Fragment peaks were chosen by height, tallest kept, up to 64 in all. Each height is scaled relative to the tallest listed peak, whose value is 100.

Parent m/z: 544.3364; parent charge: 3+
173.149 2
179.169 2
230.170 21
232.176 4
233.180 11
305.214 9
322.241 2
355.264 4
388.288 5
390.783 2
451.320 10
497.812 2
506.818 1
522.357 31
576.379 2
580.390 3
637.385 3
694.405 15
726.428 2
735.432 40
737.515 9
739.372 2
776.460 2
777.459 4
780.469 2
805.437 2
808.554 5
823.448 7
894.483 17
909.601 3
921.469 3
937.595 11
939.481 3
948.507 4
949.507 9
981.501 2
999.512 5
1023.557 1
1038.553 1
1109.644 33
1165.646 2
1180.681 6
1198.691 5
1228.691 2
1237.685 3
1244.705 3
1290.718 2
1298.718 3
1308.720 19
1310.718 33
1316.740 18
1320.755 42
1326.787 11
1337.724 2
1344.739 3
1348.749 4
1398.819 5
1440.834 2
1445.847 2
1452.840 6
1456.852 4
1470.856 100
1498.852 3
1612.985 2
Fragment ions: 451.32 is y(1)+ +K[TMTpro], 522.36 is y(2)+ +A, 637.39 is y(3)+ +D, 694.41 is y(4)+ +G, 823.45 is y(5)+ +E, 894.48 is y(6)+ +A, 737.52 is b(1)+ +[TMTpro]-K[TMTpro], 808.55 is b(2)+ +A, 937.60 is b(3)+ +E, 497.81 is b(4)++ +G, 1109.64 is b(5)+ +D, 1180.68 is b(6)+ +A, 805.44 is y(5)-H2O+, 909.60 is a(3)+, 305.21 is cleaved tag
Peptide call: [TMTpro]-K[TMTpro]AEGDAK[TMTpro], 99%
Modifications: a TMTpro tag on the N-terminus, a TMTpro tag on K1 and a TMTpro tag on K7
Molecular formula: C53[13C]21H126N12[15N]6O21
Calculated monoisotopic mass: 1629.9872 Da
Matched intensity: 28%
Backbone bonds with an ion: 6 of 6
From protein: Non-histone chromosomal protein HMG-17 (Hmgn2, P09602)
Neutral mass: 1629.987 Da
Order not shown by the fragments: none

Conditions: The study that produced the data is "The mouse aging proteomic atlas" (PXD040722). The biological material was derived from Mus musculus. Sample details: strain: C57BL/6J; genotype: wild type; mixed in run: ages 6, 15, 24 and 30 months. Protein digestion was performed with trypsin. Recorded on Orbitrap Fusion Lumos.